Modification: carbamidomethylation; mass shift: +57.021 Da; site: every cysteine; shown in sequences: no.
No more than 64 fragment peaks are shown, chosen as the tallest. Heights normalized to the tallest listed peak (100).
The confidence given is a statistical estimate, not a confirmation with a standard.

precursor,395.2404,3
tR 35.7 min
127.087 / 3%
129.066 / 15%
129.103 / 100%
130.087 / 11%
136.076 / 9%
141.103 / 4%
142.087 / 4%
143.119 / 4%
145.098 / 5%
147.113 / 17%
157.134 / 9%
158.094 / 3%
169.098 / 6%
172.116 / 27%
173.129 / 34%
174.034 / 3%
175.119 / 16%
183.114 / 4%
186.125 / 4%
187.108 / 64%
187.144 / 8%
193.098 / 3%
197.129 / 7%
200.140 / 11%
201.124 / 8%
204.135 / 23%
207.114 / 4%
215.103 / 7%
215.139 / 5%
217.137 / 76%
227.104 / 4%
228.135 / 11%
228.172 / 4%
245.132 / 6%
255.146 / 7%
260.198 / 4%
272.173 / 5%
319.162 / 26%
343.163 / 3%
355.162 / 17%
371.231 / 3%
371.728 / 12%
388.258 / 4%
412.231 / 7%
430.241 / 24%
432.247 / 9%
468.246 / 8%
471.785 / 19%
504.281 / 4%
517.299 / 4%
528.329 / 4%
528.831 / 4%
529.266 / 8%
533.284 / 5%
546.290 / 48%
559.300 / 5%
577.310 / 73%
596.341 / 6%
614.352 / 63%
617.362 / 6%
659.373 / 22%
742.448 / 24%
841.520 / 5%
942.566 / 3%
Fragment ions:
129.066,b2
129.103,y1-H2O
130.087,y1-NH3
147.113,y1
260.198,y2
355.162,internal PEQ
371.231,y3-NH3
371.728,y6^2
388.258,y3
468.246,internal PEQI
471.785,y8^2
517.299,y4
528.329,y9^2
528.831,y9^2 13C
596.341,y5-H2O
614.352,y5
742.448,y6
841.520,y7
942.566,y8
Proposed peptide: GAITVKPEQIK
Confidence: high, 99%
PTMs: none | Formula: C53H94N14O16 | Calculated monoisotopic mass: 1182.6972 Da | Mass error: +1.8 ppm | Explained intensity: 34% | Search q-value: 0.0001 | Source protein: Uncharacterized protein (CHLRE_16g674400v5, A0A2K3CVJ0) | Observed mass: 1182.699 Da
Likely also present: MINIDGK, 2+, precursor 395.71. Ions: y2 204.135, b2 245.132, y3 319.162, y4 432.247, y5 546.290, y6 659.373

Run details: Sample from Chlamydomonas reinhardtii. Proteins were cut into peptides with trypsin. MS instrument: Orbitrap Exploris 480.